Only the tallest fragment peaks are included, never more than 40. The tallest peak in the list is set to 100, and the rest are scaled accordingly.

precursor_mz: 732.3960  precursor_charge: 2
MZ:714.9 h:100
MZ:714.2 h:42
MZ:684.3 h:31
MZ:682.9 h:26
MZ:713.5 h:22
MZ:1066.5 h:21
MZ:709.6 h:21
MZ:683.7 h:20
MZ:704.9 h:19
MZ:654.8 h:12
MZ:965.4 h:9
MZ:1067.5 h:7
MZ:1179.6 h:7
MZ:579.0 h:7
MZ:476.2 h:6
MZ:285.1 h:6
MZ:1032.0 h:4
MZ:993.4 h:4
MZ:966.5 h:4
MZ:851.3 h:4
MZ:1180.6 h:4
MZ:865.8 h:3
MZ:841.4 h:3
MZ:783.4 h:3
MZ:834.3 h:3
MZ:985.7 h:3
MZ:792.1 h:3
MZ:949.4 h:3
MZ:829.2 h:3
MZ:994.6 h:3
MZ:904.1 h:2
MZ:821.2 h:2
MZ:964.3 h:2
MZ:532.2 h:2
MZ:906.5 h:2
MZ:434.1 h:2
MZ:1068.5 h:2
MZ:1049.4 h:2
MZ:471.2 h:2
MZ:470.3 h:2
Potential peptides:
* GVQITNDIFSNKK | highly likely, 90%
Modifications: none | Chemical formula: C64H106N18O21 | Precursor error: -0.4 ppm | Intensity explained: 20% | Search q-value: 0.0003 | Precursor neutral mass: 1462.777 Da
Ion assignments: b3 at 285.1 | y4 at 476.2 | y11^2 at 654.8 | y7-NH3 at 834.3 | b8 at 841.4 | y7 at 851.3 | y8 at 965.4 | y8+i at 966.5 | y9 at 1066.5 | y9+i at 1067.5 | y10 at 1179.6 | y10+i at 1180.6

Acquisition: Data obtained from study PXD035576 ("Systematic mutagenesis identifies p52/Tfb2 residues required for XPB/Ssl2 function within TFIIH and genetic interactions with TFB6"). Organism of origin: Saccharomyces cerevisiae. Sample details: material: Rad3-protein A immunoprecipitate (TFIIH) from whole-cell extract; medium: CSM minus leucine; extract: IgG pull-down, TEV elution, trypsin digest. Peptides were generated by digestion with trypsin. Mass spectrometer: Orbitrap Eclipse. MS2 resolution: low (0.5 m/z tolerance).